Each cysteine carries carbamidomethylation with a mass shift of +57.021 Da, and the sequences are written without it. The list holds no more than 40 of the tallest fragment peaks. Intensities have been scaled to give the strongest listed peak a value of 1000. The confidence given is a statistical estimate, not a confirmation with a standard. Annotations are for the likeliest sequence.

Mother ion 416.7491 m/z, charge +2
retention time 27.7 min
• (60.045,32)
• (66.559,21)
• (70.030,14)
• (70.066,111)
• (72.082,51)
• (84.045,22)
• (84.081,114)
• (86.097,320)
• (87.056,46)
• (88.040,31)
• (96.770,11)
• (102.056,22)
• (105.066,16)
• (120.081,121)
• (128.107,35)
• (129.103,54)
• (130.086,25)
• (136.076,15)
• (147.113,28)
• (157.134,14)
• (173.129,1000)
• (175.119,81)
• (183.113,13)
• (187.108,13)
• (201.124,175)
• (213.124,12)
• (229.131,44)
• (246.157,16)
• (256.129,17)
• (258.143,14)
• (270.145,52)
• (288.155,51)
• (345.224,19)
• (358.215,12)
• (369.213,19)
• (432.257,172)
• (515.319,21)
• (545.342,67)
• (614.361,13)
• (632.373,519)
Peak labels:
175.119 y1
246.157 y2
345.224 y3
432.257 y4
545.342 y5
632.373 y6
201.124 b2
288.155 b3
229.131 y2-NH3
614.361 y6-H2O
183.113 b2-H2O
270.145 b3-H2O
60.045 a1
173.129 a2
187.108 internal SV
258.143 internal SVA
72.082 V immonium
86.097 L/I immonium
Peptide matches: {"SISISVAR": "95%"}
PTMs: none
Elemental formula: C35H65N11O12
Calculated monoisotopic mass: 831.4814 Da
Precursor mass error: +2.7 ppm
Bond coverage: 6 of 7
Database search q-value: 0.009
Observed mass: 831.484 Da

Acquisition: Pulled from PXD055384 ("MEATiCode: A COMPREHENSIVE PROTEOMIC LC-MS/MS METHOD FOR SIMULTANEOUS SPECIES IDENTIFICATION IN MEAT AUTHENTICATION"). The sample: extract: ammonium bicarbonate protein extract, tryptic digest. Digestion protease: trypsin. MS/MS on Q Exactive, fragmentation by HCD.